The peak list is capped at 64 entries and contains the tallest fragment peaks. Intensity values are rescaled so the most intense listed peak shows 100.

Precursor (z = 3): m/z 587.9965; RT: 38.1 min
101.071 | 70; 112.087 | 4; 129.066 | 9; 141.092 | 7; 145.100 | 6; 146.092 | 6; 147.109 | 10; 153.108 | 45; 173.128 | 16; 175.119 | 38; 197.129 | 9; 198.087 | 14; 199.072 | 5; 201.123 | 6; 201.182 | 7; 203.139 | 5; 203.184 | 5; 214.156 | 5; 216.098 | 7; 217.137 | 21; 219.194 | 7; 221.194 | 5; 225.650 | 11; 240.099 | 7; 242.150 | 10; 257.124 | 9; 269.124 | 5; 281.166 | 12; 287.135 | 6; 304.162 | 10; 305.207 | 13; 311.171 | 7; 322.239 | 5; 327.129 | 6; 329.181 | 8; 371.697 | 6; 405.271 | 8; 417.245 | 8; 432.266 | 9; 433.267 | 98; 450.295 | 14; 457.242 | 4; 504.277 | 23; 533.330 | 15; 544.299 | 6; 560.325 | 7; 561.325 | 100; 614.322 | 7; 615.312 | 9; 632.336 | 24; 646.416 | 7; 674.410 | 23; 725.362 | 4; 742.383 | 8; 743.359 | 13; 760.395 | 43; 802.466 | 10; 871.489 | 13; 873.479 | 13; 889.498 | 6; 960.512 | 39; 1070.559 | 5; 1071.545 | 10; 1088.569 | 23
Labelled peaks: y1 = 175.119 | y2 = 304.162 | y3 = 417.245 | y4 = 504.277 | y5 = 632.336 | y6 = 760.395 | y7 = 873.479 | y8 = 960.512 | y9 = 1088.569 | b1 = 433.267 | b2 = 561.325 | b3 = 674.410 | b4 = 802.466 | b5 = 889.498 | y2-NH3 = 287.135 | y5-H2O = 614.322 | y5-NH3 = 615.312 | y6-H2O = 742.383 | y6-H2O++ = 371.697 | y9-H2O = 1070.559 | y9-NH3 = 1071.545 | b2-NH3 = 544.299 | b5-H2O = 871.489 | a1 = 405.271 | a2 = 533.330 | a3 = 646.416 | internal-SI-CO = 173.128 | internal-QS-H2O = 198.087 | internal-SI = 201.123 | internal-QI-CO = 214.156 | internal-QS = 216.098 | internal-QI = 242.150 | internal-QQ = 257.124 | internal-IQS-H2O = 311.171 | internal-IQS = 329.181 | internal-QIQS = 457.242 | Imm-Q = 101.071 | Imm-R-NH3 = 112.087
Putative peptide: [iTRAQ8plex]-QQIQSIQQSIER - high, 99%
Modified residues: an iTRAQ 8-plex tag on the N-terminus
Chemical formula: C67[13C]7H128N23[15N]O25
Calculated monoisotopic mass: 1760.9688 Da
Mass error: -0.6 ppm
Matched intensity: 74%
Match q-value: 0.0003
Observed mass: 1760.968 Da

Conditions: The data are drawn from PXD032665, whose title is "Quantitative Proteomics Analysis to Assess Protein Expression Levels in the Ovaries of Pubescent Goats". Sample organism: Capra hircus. Sample conditions: strain: Anhui white goat; material: ovary; itraq mix: prepubertal and pubertal ovaries. The protease used was trypsin. Data were collected on Q Exactive HF.